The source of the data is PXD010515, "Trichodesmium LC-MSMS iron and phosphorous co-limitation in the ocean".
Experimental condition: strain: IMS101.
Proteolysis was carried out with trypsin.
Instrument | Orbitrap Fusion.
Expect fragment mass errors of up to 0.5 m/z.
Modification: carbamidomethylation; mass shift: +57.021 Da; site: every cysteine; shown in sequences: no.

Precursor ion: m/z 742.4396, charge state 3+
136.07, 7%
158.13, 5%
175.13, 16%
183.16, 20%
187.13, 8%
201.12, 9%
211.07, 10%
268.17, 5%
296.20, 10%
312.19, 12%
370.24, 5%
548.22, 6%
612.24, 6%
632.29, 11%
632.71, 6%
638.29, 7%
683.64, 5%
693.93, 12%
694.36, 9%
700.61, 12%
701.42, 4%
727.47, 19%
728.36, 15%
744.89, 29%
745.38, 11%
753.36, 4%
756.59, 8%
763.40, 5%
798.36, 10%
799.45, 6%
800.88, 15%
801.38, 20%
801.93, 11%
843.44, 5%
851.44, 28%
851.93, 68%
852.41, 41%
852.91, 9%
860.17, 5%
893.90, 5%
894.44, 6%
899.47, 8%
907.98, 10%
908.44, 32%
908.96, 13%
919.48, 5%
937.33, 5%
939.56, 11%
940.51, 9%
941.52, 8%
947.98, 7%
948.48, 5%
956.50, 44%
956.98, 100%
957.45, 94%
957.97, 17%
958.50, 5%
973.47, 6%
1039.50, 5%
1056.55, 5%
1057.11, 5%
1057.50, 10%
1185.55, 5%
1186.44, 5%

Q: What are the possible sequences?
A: LSIPLTLTYQRPDGGLILVR (0.99)

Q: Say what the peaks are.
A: 136.07 [imm. Y]; 158.13 [y1-NH3]; 175.13 [y1]; 183.16 [b2-H2O]; 201.12 [b2]; 296.20 [b3-H2O]; 370.24 [y3-NH3]; 548.22 [y10^2+]; 612.24 [y11^2+]; 638.29 [y17^3+]; 693.93 [y12^2+]; 727.47 [y7]; 744.89 [y13^2+]; 801.38 [y14^2+]; 851.93 [y15^2+]; 908.44 [y16^2+]; 939.56 [y9]; 956.98 [y17^2+]; 1056.55 [y19^2+]

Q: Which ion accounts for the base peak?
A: m/z 956.98: y17^2+, the last 17 residues (PLTLTYQRPDGGLILVR), charge 2+.

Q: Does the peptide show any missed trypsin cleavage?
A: None present.

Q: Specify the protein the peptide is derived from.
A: Uncharacterized protein (Tery_3209, Q10ZJ6), residues 131 to 150.

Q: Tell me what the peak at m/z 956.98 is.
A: Ion: y17^2+. m/z: 956.98. Corresponds to the last 17 residues (PLTLTYQRPDGGLILVR), charge 2+.